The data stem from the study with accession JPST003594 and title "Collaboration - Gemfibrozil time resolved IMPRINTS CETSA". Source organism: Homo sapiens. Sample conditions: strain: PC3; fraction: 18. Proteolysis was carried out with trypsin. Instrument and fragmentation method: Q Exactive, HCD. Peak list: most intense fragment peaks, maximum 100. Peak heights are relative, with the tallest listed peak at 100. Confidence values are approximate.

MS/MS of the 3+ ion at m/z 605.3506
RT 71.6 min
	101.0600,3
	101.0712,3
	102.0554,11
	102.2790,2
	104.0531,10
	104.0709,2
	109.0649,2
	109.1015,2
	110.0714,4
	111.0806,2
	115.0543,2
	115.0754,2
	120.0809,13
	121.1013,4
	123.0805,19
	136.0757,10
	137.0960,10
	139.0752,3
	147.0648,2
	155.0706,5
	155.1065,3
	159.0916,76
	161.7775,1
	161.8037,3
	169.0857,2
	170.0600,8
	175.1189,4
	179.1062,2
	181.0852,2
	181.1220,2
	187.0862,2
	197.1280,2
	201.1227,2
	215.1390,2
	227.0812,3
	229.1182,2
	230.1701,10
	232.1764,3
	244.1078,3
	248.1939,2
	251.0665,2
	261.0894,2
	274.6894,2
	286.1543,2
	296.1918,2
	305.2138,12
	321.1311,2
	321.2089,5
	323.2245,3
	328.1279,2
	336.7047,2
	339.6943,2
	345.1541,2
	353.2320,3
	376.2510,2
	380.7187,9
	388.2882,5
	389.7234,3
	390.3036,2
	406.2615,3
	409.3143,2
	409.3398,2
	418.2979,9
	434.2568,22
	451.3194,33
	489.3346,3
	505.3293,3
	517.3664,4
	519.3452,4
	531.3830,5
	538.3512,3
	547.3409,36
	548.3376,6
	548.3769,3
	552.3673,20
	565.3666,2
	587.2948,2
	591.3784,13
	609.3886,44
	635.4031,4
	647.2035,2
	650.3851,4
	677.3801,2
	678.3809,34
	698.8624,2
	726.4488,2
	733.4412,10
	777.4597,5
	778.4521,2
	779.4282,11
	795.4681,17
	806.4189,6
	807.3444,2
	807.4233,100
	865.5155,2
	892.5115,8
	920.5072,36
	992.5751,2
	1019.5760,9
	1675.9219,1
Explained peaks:
102.0554	imm(E)
104.0531	imm(M)
159.0916	imm(W)
244.1078	internal-WG
261.0894	internal-ME
286.1543	internal-VW
296.1918	y3-H2O^2+
305.2138	intact tag
345.1541	internal-WGT
389.7234	y4-NH3^2+
406.2615	a1
434.2568	b1
451.3194	y1
519.3452	a2
547.3409	b2
552.3673	y2
591.3784	y3-H2O
609.3886	y3
650.3851	a3
678.3809	b3
777.4597	y4-H2O
779.4282	a4
795.4681	y4
807.4233	b4
892.5115	a5
920.5072	b5
1019.5760	b6
Top candidate: (+304.21)-ELMELVWGTK(+304.21) (0.99)
Elemental formula: C71[13C]14H138N14[15N]4O22S
Calculated monoisotopic mass: 1813.0305 Da
Error: -0.3 ppm
Stretches of unproven order: none